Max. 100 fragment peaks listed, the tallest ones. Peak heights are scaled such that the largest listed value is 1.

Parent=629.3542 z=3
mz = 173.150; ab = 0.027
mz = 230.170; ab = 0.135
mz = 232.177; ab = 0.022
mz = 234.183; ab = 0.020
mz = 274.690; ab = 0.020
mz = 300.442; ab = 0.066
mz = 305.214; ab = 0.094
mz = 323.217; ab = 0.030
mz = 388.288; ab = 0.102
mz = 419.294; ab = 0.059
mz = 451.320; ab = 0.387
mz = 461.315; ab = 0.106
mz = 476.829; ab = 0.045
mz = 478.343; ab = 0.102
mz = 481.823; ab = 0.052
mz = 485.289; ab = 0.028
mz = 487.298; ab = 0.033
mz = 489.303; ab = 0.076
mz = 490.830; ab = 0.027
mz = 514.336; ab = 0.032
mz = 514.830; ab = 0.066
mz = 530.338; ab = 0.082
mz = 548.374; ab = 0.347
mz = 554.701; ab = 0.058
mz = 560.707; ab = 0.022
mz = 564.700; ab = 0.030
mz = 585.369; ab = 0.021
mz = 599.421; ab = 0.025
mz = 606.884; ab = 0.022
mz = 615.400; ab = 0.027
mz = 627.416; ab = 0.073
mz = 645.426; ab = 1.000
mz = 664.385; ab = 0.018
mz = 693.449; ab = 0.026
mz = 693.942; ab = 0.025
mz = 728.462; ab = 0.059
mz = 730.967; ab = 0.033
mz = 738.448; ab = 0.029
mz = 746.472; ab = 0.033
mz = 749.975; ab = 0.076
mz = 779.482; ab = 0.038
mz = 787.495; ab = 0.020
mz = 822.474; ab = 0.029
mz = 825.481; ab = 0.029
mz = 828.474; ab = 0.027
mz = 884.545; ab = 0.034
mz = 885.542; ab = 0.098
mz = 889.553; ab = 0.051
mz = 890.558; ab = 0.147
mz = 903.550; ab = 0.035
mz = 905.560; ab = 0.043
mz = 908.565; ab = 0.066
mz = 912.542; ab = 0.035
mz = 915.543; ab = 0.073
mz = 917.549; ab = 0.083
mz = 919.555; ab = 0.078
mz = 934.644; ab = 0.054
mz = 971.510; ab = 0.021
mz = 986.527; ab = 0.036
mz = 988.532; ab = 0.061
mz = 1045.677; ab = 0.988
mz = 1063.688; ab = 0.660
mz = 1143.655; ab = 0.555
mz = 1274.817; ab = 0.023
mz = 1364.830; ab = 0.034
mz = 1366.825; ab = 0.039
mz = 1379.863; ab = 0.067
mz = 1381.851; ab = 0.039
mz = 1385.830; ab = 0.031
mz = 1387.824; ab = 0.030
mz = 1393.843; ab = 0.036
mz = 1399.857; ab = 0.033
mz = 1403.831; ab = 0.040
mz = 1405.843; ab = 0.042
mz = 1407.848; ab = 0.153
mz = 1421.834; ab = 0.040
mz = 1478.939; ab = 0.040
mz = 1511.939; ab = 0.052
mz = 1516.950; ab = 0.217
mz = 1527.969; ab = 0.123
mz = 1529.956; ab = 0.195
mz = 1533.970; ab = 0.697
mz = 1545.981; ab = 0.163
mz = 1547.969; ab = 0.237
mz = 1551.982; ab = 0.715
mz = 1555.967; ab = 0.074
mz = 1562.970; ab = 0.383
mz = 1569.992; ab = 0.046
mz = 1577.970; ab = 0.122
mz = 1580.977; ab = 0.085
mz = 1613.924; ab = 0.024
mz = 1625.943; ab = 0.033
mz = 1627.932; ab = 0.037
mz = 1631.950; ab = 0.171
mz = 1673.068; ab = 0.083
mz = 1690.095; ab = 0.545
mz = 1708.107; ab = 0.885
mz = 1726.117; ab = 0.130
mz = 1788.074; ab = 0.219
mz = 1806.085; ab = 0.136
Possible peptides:
- [TMTpro]-RS[Phospho]K[TMTpro]T[Phospho]PPK[TMTpro]	secure, 99%
PTMs: a TMTpro tag on the N-terminus, phosphorylation on S2, a TMTpro tag on K3, phosphorylation on T4 and a TMTpro tag on K7
Formula: C59[13C]21H141N15[15N]6O25P2
Intensity explained: 22%
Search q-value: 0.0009
Protein match: Serine/arginine-rich splicing factor 11 (SRSF11, Q05519)
Residues: 322-328
Protein's organism: Homo sapiens
Precursor neutral mass: 1885.041 Da
Fragment annotation: 274.690 y2^2+; 305.214 cleaved tag; 323.217 y3^2+; 451.320 y1; 461.315 b1; 481.823 b3-98^2+; 530.338 b2-98; 548.374 y2; 627.416 y3-18; 645.426 y3; 664.385 y6-98^2+; 728.462 y4-98; 1143.655 b4-98

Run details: This sample is of Homo sapiens origin. Experimental condition: material: left ventricular myocardium. Digestion enzyme: trypsin. The instrument was Q Exactive HF-X. Fragment peaks have been charge-reduced to 1+ wherever their charge could be determined.